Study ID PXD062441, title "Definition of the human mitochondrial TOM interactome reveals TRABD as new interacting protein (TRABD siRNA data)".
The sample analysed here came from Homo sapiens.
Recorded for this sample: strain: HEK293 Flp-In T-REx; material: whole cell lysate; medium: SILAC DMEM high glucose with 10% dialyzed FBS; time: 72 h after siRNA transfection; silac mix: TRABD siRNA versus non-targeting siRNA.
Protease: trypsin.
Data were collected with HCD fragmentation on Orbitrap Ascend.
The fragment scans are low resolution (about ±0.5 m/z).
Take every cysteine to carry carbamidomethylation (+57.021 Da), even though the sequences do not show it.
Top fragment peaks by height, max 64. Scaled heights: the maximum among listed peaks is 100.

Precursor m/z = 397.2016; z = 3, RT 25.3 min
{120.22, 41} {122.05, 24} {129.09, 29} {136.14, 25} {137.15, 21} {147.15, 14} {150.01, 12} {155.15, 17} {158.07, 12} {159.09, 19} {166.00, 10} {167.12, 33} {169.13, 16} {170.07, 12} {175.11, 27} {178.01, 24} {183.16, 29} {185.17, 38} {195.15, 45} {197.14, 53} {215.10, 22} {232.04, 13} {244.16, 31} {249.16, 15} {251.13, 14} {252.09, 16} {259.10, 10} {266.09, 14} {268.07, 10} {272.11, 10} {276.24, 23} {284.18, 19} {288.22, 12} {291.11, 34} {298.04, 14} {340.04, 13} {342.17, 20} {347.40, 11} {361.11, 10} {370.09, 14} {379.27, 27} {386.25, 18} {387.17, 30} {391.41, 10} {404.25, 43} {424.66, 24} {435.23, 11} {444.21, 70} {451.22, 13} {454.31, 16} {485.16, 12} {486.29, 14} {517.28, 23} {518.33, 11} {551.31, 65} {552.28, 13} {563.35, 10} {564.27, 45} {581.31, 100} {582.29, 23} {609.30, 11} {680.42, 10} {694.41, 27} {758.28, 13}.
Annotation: y1 +R(+10) = 185.17, y2 +V = 284.18, y3 +C = 444.21, y4 +H = 581.31, y5 +I = 694.41, y7²⁺ +GP = 424.66, b2 +GH = 195.15, b3 +F = 342.17, b6 +GPI = 609.30, y4-H2O = 563.35, y4-NH3 = 564.27, a2 or y1-H2O = 167.12, p-H2O³⁺ = 391.41, imm F = 120.22, y4 M+1 = 582.29
Interpretation: GHFGPIHCVR(+10)
Estimated confidence: almost certain, 99%
Other possibilities: nothing close
Modified residues: a heavy SILAC label on R10 | Chemical formula: C46[13C]6H78N14[15N]4O12S | Theoretical neutral mass: 1188.5850 Da | Precursor mass error: -1.7 ppm | Matched intensity: 35% | Backbone bonds with an ion: 7 of 9 | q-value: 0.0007 | Source protein: Serine-threonine kinase receptor-associated protein (STRAP, Q9Y3F4) | Residues: 263-272 | Precursor neutral mass: 1188.583 Da | Residues the ladder does not order: G1-H2, G4-P5